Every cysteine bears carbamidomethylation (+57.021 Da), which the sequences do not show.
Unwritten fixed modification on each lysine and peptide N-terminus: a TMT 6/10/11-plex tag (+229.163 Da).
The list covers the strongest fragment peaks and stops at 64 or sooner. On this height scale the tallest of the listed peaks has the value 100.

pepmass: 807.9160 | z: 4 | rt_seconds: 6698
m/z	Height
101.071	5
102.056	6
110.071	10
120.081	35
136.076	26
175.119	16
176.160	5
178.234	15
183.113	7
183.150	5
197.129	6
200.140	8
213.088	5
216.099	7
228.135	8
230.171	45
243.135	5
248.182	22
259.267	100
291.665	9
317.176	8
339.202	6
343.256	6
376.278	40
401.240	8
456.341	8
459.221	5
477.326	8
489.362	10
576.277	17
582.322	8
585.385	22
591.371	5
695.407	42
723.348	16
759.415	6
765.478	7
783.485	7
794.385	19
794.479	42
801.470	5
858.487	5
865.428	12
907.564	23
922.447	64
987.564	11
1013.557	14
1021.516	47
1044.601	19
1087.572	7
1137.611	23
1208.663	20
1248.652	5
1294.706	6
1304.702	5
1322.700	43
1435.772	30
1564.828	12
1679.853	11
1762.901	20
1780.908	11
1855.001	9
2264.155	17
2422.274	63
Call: NHTIVLN[Deamidated]DANLEDTVTNIVGAAFGSAGER [very likely, 90%]; else NHTIVLNDAN[Deamidated]LEDTVTNIVGAAFGSAGER [long shot, 5%]
Mods: deamidation on N7 | Theoretical neutral mass: 3227.6261 Da | Matched intensity: 56% | Bonds covered: 19 of 28 | Protein's organism: Bacillus subtilis | Measured neutral mass: 3227.635 Da
Fragment ions (first sequence): 102.056 -> Imm-E | 110.071 -> Imm-H | 120.081 -> Imm-F | 175.119 -> y1 | 200.140 -> int. NL-CO | 216.099 -> int. TN | 228.135 -> int. NL | 230.171 -> tag ion | 243.135 -> int. LE | 291.665 -> b3 2+ | 339.202 -> b4-H2O 2+ | 576.277 -> y6 | 582.322 -> b3 | 695.407 -> b4 | 723.348 -> y7 | 794.385 -> y8 | 794.479 -> b5 | 865.428 -> y9 | 907.564 -> b6 | 922.447 -> y10 | 1021.516 -> y11 | 1137.611 -> b8 | 1208.663 -> b9 | 1248.652 -> y13 | 1294.706 -> a10 | 1304.702 -> b10-H2O | 1322.700 -> b10 | 1435.772 -> b11 | 1564.828 -> b12 | 1679.853 -> b13 | 1762.901 -> b14-H2O | 1780.908 -> b14

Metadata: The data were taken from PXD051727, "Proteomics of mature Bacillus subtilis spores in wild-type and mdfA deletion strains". Sample origin: Bacillus subtilis PY79. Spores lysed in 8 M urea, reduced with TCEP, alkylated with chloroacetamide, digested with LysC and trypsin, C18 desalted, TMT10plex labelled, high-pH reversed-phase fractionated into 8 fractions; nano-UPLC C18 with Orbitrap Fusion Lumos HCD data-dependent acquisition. Sample conditions: strain: PY79; material: mature spores; extract: high pH reversed-phase peptide fraction; fraction: 5. Digestion was done with trypsin.